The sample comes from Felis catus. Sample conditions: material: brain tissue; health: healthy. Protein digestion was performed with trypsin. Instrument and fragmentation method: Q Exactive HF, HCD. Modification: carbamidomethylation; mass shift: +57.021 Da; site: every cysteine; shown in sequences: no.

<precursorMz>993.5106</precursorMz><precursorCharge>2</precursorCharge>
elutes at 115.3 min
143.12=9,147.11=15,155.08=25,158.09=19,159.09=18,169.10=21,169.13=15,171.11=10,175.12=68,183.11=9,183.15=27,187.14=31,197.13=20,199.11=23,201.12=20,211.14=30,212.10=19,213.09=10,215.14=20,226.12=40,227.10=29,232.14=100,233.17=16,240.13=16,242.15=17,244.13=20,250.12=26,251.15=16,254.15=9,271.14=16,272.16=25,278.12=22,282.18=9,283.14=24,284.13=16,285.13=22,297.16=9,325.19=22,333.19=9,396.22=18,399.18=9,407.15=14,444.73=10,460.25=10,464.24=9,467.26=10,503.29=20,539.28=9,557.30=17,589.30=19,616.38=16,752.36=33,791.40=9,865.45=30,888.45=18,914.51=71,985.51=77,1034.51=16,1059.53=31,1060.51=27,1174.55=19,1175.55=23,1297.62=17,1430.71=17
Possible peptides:
- TLGAAAAGPELAELQEMWK - 90%
Modifications: none
Formula: C88H140N22O28S
Precursor mass error: +7.0 ppm
Bonds covered: 7 of 18
Protein: Spectrin beta chain (SPTBN2, A0ABI8ASC8)
Position in protein: 1577-1595
Measured neutral mass: 1985.007 Da
Order not fixed by the main ion series: T1-L2, G8-L11, A12-E16
Fragment ions: a2 = 187.14, b3 = 272.16, b4-18 = 325.19, b2 = 215.14, b2-18 = 197.13, b5-18 = 396.22, immonium W = 159.09, y12 = 1430.71, y8 = 1034.51, y1 = 147.11, b6-18 = 467.26, y3 = 464.24, b3-18 = 254.15, y2 = 333.19